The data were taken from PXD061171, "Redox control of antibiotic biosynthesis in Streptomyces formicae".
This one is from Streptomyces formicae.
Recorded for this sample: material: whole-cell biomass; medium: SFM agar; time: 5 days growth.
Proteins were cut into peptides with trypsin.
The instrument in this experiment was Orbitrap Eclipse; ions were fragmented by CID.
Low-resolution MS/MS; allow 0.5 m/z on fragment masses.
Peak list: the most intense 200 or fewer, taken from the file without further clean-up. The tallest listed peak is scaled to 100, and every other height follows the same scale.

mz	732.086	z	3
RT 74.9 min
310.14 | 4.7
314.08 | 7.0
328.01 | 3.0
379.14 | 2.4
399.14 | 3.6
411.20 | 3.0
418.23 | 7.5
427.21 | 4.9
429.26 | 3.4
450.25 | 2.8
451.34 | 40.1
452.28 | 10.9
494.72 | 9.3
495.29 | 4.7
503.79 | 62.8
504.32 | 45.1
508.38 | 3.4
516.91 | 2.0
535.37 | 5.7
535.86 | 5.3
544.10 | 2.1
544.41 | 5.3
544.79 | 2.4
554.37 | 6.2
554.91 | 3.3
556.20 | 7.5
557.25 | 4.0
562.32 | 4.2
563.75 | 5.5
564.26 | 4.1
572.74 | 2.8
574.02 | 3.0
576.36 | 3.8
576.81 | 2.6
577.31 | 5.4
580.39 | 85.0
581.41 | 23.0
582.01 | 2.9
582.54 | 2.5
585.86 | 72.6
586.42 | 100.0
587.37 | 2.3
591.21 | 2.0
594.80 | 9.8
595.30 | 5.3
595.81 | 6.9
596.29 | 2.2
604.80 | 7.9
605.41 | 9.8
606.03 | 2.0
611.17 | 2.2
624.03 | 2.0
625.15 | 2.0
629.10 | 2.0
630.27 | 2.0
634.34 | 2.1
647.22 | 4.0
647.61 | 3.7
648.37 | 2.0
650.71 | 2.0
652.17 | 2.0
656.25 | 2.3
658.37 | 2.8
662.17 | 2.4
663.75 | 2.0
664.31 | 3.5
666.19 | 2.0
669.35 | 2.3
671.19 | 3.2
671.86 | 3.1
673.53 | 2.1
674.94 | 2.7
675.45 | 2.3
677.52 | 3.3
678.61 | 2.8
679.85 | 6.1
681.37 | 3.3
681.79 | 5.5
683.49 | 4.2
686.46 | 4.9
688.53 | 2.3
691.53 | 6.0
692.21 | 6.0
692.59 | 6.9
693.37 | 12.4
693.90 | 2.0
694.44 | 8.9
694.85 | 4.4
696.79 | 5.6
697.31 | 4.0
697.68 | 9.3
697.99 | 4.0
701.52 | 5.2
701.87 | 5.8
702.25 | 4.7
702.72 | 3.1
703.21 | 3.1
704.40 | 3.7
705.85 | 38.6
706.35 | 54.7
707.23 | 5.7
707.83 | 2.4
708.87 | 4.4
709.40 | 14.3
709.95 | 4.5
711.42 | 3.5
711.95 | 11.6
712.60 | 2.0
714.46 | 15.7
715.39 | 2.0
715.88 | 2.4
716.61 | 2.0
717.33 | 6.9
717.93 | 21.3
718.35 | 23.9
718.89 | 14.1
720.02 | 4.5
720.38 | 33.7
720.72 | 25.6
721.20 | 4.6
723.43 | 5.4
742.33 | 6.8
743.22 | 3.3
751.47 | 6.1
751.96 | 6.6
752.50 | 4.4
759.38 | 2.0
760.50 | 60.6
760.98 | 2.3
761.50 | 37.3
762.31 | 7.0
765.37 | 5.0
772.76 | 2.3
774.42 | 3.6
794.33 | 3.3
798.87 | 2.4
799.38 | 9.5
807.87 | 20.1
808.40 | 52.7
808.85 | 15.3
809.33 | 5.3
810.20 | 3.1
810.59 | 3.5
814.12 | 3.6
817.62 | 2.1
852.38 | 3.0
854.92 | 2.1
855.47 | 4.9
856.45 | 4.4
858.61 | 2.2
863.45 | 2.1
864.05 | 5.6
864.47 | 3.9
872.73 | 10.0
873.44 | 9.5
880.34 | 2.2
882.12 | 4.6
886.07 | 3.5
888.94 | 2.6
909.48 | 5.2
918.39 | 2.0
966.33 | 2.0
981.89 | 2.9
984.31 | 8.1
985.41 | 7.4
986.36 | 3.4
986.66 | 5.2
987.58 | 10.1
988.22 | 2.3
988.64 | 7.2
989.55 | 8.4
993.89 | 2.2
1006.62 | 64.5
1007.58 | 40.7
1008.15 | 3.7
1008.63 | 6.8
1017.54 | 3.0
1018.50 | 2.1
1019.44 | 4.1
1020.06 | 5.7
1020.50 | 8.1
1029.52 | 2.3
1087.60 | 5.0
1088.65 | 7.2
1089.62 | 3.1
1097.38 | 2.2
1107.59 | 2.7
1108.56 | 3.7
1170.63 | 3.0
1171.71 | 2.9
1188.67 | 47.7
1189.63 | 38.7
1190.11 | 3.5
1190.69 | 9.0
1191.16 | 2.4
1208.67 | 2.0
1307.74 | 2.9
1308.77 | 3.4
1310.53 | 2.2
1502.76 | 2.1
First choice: [TMTpro]-ITGALPETTPTDIEK[TMTpro] 0.99
Monoisotopic mass: 2193.2390 Da; Explained intensity: 39%; Backbone bonds with an ion: 10 of 14; Peptide ends: one end was not made by the enzyme; Order not shown by the fragments: T2-G3, A4-L5, P6-E7, P10-T11
Fragment ions:
  418.23 b1
  451.34 y1
  452.28 y1 13C
  503.79 y6^2
  576.36 b3
  580.39 y2
  581.41 y2 13C
  585.86 b9-H2O^2
  594.80 b9^2
  693.37 y3
  718.35 y10^2
  760.50 b5
  807.87 b13^2
  808.40 y4
  872.73 b14^2
  986.66 b7
  989.55 y6-NH3
  1006.62 y6
  1007.58 y6 13C
  1087.60 b8
  1188.67 b9
  1189.63 b9 13C
  1208.67 y8